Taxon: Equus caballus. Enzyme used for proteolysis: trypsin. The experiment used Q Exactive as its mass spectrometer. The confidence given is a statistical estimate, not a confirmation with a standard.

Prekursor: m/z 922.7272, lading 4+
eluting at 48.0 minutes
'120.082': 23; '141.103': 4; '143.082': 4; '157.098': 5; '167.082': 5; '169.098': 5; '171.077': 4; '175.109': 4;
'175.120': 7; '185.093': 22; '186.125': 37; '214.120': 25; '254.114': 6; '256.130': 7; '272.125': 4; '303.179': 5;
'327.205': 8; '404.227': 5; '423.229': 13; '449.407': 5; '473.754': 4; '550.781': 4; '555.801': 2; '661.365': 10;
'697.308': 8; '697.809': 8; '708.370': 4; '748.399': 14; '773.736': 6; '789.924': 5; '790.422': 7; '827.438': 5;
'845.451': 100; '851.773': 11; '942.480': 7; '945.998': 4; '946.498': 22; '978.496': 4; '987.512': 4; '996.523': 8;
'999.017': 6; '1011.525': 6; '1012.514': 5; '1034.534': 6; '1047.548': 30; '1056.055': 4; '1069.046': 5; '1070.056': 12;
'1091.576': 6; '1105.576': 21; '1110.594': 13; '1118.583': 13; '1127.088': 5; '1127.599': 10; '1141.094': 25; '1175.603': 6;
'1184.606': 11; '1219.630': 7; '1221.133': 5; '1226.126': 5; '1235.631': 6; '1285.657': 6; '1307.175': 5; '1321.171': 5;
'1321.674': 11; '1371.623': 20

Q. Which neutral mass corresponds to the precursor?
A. Subtract 1.00728 from the m/z and multiply the result by 4: 3686.880 Da.

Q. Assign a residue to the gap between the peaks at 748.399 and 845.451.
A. The residue matching the gap of 97.052 is proline (P), residue mass 97.053.

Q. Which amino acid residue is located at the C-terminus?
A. The residue is arginine (R).

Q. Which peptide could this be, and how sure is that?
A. NVLSDSRPAVAPGSARPGASTFAASTTATTPSGSLTGAR (0.98)

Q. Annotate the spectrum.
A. immonium F = 120.082 | internal PA-28 = 141.103 | internal AA = 143.082 | internal PS-28 = 157.098 | internal PS-18 = 167.082 | internal PA = 169.098 | y1 = 175.120 | internal PS = 185.093 | a2 = 186.125 | b2 = 214.120 | y3 = 303.179 | b3 = 327.205 | y4 = 404.227 | y9^2+ = 423.229 | y10^2+ = 473.754 | b11^2+ = 555.801 | y7 = 661.365 | y8 = 748.399 | b16^2+ = 789.924 | b16^2+ 13C = 790.422 | y9-18 = 827.438 | y9 = 845.451 | b20^2+ = 945.998 | y10 = 946.498 | y21^2+ = 978.496 | b21-18^2+ = 987.512 | b21^2+ = 996.523 | y11 = 1047.548 | b22^2+ = 1070.056 | b23^2+ = 1105.576 | b11 = 1110.594 | y12 = 1118.583 | b24^2+ = 1141.094 | b25-18^2+ = 1175.603 | b25^2+ = 1184.606 | y13 = 1219.630 | b26-18^2+ = 1226.126 | b27^2+ = 1285.657 | b28^2+ = 1321.171 | b28^2+ 13C = 1321.674

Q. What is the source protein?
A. Coronin (CORO1B, F7CVF5), residues 389 to 427.

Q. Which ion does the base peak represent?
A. Ion y9 is the peak at m/z 845.451: the last 9 residues (PSGSLTGAR), charge 1+.

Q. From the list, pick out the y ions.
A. y1, y3, y4, y7, y8, y9, y10, y11, y12, y13 and y21.